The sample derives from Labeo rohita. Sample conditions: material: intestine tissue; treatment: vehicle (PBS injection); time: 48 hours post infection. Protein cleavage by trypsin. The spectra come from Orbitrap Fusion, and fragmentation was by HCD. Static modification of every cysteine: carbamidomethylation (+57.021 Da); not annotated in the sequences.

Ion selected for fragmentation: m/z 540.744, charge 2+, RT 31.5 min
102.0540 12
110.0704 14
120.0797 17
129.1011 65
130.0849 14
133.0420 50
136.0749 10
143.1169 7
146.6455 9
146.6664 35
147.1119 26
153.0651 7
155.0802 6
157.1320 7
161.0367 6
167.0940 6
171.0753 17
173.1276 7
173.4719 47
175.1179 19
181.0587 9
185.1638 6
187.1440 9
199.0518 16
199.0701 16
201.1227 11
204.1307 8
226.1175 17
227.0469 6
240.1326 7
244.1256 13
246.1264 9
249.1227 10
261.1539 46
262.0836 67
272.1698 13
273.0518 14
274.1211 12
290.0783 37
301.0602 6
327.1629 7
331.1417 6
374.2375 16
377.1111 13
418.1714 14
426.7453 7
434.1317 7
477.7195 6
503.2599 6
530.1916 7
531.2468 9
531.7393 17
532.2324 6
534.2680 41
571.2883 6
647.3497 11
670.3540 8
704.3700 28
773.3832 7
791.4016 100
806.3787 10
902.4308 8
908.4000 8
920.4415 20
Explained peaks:
102.0540  E immonium
129.1011  y1-H2O
130.0849  y1-NH3
133.0420  a1
147.1119  y1
244.1256  y2-NH3
246.1264  internal IC-CO
261.1539  y2
262.0836  a2
274.1211  internal IC
290.0783  b2
331.1417  internal GIC
374.2375  y3
377.1111  b3
418.1714  internal SGIC
434.1317  b4
531.7393  prec-H2O²⁺
532.2324  prec-NH3²⁺
534.2680  y4
647.3497  y5
704.3700  y6
791.4016  y7
902.4308  y8-H2O
920.4415  y8
Best candidate: CESGICINK [very high]
Molecular formula: C42H73N13O16S2
Theoretical neutral mass: 1079.4740 Da
Explained intensity: 59%
Backbone bonds with an ion: 8 of 8
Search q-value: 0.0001
Neutral mass: 1079.473 Da